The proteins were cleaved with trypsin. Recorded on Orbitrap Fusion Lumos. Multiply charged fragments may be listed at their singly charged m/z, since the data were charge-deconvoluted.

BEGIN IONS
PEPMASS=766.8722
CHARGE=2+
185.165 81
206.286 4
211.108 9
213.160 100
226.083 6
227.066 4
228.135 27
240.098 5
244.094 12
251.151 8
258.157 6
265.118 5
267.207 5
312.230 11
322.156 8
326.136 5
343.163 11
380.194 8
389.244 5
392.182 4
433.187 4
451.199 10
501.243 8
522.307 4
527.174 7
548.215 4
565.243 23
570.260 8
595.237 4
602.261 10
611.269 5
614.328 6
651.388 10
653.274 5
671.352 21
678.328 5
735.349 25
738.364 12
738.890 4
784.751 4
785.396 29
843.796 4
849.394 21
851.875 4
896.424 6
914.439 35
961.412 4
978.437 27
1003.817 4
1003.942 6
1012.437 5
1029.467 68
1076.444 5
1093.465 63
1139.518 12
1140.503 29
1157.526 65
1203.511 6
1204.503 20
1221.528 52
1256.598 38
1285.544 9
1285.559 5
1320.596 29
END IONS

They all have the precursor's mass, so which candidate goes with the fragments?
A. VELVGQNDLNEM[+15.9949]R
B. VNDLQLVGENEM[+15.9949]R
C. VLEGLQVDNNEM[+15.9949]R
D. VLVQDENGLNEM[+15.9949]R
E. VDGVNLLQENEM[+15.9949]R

VLVQDENGLNEM[+15.9949]R, listed as D. Matches (b and y ions) = 4 for A, 3 for B, 5 for C, 13 for D and 3 for E.

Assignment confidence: 99%
Fragment ions: y2+ 322.156, y3+ 451.199, y4+ 565.243, y5+ 678.328, y6+ 735.349, y7+ 849.394, y8+ 978.437, y9+ 1093.465, y10+ 1221.528, y10++ 611.269, y11+ 1320.596, b2+ 213.160, b3+ 312.230, y2-CH4SO+ 258.157, y3-H2O+ 433.187, y4-CH4SO+ 501.243, y4-NH3+ 548.215, y5-CH4SO+ 614.328, y6-CH4SO+ 671.352, y7-CH4SO+ 785.396, y8-CH4SO+ 914.439, y8-NH3+ 961.412, y9-CH4SO+ 1029.467, y9-NH3+ 1076.444, y10-CH4SO+ 1157.526, y10-H2O+ 1203.511, y10-NH3+ 1204.503, y10-H2O++ 602.261, y11-CH4SO+ 1256.598, a2+ 185.165, int VQ 228.135, int QD 244.094, int VQD 343.163